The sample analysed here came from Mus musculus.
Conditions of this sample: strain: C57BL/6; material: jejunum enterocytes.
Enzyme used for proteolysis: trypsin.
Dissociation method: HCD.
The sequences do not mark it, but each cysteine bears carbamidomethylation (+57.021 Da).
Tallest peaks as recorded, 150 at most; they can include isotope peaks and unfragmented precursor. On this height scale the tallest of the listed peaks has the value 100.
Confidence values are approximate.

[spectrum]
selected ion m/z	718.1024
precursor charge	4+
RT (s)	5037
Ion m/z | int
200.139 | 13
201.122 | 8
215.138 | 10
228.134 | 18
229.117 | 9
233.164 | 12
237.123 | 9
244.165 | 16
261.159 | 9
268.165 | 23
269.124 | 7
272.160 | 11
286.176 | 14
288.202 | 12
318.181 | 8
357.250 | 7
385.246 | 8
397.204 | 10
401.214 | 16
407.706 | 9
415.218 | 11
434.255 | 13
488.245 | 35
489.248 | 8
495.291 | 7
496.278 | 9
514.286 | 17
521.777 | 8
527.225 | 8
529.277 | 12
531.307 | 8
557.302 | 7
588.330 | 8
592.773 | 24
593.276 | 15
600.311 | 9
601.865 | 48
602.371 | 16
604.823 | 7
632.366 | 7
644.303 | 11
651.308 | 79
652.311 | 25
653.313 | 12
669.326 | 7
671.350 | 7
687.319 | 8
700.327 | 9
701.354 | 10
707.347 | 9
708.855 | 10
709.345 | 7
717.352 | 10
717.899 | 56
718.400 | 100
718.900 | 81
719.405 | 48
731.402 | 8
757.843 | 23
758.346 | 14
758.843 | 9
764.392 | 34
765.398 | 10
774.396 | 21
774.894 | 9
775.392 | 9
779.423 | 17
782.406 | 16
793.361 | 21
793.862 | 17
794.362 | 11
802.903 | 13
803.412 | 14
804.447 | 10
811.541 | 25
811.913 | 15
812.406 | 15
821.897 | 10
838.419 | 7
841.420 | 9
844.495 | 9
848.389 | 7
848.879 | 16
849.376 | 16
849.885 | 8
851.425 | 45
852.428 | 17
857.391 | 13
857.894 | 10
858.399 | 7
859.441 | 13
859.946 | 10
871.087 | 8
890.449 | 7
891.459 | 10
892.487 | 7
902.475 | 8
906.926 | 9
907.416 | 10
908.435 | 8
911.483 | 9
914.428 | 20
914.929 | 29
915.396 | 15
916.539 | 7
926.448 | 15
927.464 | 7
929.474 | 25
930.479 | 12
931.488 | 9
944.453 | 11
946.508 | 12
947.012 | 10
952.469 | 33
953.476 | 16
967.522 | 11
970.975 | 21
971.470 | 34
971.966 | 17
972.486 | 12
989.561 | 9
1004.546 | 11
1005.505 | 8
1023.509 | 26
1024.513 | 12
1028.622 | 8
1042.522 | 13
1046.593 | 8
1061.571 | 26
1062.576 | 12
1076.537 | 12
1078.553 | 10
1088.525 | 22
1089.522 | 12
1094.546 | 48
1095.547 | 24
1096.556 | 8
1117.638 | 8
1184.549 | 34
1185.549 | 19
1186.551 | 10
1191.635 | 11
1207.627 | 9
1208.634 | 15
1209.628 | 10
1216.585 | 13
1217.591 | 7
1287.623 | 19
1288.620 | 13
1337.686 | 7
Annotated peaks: 434.26 [y3], 707.35 [y6], 1184.55 [y10], 592.77 [y10 2+], 757.84 [y13 2+], 793.36 [y14 2+], 857.39 [y15 2+], 906.93 [y16 2+], 215.14 [b2], 687.32 [b6], 944.45 [b9], 908.44 [b25 3+], 848.39 [y15-H2O 2+], 848.88 [y15-NH3 2+], 926.45 [b9-H2O], 1337.69 [b13-H2O], 593.28 [y10 2+ 13C], 758.35 [y13 2+ 13C], 758.84 [y13 2+ 13C2], 793.86 [y14 2+ 13C], 794.36 [y14 2+ 13C2], 849.38 [y15-NH3 2+ 13C], 849.89 [y15-NH3 2+ 13C2], 857.89 [y15 2+ 13C], 858.40 [y15 2+ 13C2], 1185.55 [y10 13C], 1186.55 [y10 13C2]
Assignment: TIEDDLVSALVQAGCIPENHGTDMRK (prob. 0.90)
Molecular formula: C119H197N35O43S2
Error: +2.1 ppm
Matched intensity: 16%
Cleavages seen: 11 of 25
Protein: Pseudouridylate synthase 1 homolog (Pus1, Q9WU56)
Protein positions: 107-132
Protein's organism: Mus musculus
Residues the ladder does not order: T1-I2, E3-L6, V7-A9, G14-I16, P17-H20, G21-D23, M24-R25